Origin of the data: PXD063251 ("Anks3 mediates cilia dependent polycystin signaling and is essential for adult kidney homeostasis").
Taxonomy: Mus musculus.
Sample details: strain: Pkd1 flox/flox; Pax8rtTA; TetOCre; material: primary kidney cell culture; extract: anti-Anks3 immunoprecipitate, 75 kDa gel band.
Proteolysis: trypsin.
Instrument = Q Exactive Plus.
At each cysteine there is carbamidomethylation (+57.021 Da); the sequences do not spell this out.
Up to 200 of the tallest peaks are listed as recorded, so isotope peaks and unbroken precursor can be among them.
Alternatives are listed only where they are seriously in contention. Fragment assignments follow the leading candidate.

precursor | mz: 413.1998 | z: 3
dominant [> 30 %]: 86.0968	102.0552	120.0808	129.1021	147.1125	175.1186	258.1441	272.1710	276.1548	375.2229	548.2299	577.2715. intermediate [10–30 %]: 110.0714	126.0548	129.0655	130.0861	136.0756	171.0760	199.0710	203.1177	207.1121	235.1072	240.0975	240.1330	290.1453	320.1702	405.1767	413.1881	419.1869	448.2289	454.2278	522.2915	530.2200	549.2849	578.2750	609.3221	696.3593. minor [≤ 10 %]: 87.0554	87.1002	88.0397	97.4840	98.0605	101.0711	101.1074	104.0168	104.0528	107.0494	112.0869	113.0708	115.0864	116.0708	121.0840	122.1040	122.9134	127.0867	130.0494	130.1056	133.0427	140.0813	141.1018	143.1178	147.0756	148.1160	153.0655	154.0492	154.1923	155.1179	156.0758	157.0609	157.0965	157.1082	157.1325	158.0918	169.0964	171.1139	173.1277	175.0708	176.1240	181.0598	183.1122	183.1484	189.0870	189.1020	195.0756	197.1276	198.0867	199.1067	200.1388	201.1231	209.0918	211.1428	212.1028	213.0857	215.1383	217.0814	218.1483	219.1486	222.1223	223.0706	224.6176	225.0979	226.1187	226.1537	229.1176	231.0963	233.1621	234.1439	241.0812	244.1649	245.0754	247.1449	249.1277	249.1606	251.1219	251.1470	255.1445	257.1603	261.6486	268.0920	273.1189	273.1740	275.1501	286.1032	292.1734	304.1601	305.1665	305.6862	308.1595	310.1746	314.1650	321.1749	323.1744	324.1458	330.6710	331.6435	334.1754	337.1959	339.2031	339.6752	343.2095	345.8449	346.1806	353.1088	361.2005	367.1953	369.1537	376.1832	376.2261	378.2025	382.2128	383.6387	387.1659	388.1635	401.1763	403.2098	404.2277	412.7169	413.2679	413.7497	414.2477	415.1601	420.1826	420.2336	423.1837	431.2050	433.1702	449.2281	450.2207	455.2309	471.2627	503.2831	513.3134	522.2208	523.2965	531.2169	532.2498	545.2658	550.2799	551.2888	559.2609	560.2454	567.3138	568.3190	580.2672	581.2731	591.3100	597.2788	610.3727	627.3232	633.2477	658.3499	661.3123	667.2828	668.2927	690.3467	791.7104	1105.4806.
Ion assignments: 86.10 = immonium L/I | 87.10 = immonium L/I+i | 88.04 = immonium D | 101.07 = immonium Q | 102.06 = immonium E | 112.09 = immonium R-NH3 | 136.08 = immonium Y | 157.11 = y1-H2O | 158.09 = y1-NH3 | 175.12 = y1 | 176.12 = y1+i | 224.62 = b3^2 | 273.12 = y2-NH3 | 290.15 = y2 | 292.17 = a2 | 320.17 = b2 | 321.17 = b2+i | 387.17 = y6-NH3^2 | 401.18 = y3-H2O | 419.19 = y3 | 420.23 = a3 | 431.21 = b3-NH3 | 448.23 = b3 | 449.23 = b3+i | 530.22 = y4-H2O | 548.23 = y4 | 559.26 = b4-H2O | 560.25 = b4-NH3 | 577.27 = b4 | 578.28 = b4+i | 661.31 = y5
First choice: RYQEIEEDR
Probability: 0.99
Runners-up: none close
Modifications: none; Elemental formula: C51H80N16O20; Calculated monoisotopic mass: 1236.5735 Da; Error: +3.3 ppm; Cleavages seen: 7 of 8; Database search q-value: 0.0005; Measured neutral mass: 1236.578 Da